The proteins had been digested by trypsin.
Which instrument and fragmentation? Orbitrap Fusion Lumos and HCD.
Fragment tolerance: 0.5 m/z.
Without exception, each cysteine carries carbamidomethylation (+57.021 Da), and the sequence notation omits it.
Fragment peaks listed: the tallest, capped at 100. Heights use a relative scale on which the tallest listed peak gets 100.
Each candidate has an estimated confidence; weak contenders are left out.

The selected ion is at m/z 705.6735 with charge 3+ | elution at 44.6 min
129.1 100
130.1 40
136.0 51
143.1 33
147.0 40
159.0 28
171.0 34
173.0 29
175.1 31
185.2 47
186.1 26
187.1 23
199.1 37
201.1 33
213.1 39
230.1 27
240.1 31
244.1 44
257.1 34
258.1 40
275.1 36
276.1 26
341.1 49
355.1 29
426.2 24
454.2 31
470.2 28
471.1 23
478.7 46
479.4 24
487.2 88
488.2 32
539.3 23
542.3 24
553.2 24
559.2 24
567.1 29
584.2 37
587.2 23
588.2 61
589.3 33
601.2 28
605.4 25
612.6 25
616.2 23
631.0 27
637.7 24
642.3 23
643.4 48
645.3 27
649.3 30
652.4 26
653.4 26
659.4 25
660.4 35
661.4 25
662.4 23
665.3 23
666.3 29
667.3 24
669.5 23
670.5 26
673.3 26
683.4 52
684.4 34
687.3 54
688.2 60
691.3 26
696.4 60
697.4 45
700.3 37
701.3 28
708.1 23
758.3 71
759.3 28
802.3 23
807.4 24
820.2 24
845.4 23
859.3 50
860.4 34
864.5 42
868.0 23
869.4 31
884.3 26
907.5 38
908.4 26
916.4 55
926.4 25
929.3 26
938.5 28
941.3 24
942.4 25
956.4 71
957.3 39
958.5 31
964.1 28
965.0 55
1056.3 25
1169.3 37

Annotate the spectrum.
- 147.0: y(1)
- 275.1: y(2)
- 487.2: y(4)
- 588.2: y(5)
- 701.3: y(6)
- 758.3: y(7)
- 859.3: y(8)
- 956.4: y(9)
- 213.1: b(2)
- 341.1: b(3)
- 584.2: b(5)
- 683.4: b(6)
- 257.1: y(2)-H2O
- 938.5: y(9)-H2O
- 665.3: b(6)-H2O
- 666.3: b(6)-NH3
- 185.2: a(2)
- 488.2: y(4) isotope
- 759.3: y(7) isotope
- 860.4: y(8) isotope
- 957.3: y(9) isotope

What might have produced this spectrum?
- IVQQDVCDGGSPTGITPDQK	confident, 99%

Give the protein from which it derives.
Uncharacterized protein (A0A913Y531), residues 537 to 556.

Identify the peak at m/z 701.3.
m/z 701.3 is labelled y(6), which refers to the last 6 residues (ITPDQK), charge 1+.